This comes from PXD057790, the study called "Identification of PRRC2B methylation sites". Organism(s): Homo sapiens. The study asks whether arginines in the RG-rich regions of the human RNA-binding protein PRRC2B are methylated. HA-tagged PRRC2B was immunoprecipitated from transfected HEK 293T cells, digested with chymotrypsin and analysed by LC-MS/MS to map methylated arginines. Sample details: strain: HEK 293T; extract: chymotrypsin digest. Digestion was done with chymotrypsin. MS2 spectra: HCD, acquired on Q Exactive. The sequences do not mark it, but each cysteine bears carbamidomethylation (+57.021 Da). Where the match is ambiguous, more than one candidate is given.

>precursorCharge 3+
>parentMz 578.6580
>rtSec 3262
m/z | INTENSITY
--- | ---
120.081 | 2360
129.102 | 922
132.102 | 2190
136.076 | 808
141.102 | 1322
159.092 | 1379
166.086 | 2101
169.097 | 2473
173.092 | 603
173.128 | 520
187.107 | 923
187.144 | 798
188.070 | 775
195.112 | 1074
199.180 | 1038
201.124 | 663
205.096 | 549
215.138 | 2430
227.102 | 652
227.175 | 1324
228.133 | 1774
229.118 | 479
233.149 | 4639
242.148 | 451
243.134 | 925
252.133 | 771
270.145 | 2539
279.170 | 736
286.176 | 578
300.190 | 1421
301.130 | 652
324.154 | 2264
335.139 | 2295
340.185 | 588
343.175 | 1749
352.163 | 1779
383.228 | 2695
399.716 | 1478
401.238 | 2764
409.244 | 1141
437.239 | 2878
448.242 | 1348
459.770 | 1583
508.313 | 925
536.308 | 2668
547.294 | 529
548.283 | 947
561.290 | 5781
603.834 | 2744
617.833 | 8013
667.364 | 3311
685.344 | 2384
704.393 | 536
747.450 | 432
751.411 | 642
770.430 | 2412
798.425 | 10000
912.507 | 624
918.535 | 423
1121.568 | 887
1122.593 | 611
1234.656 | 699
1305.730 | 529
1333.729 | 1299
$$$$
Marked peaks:
* 132.10 = y1
* 136.08 = immonium Y
* 141.10 = int. PA-CO
* 169.10 = int. PA
* 173.09 = int. AT
* 195.11 = int. PP
* 215.14 = y2-H2O
* 227.10 = int. PE
* 233.15 = y2
* 243.13 = int. EI
* 252.13 = int. PAT-H2O
* 270.15 = int. PAT
* 286.18 = y3-H2O
* 324.15 = int. PPE
* 340.19 = int. PEI
* 343.18 = b5++
* 383.23 = y4-H2O
* 399.72 = b6++
* 401.24 = y4
* 437.24 = int. LPPE
* 448.24 = b7++
* 536.31 = int. PPEIV
* 548.28 = b4
* 561.29 = b9++
* 617.83 = b10++
* 667.36 = b11++
* 685.34 = b5
* 751.41 = b13++
* 770.43 = a6
* 798.43 = b6
* 918.54 = y9-H2O
* 1121.57 = b9
* 1234.66 = b10
* 1305.73 = a11
* 1333.73 = b11
Peptide call: RDYLHLPPEIVPATL
Confidence: 99%
Mods: none | Chemical formula: C81H128N20O22 | Matched intensity: 71% | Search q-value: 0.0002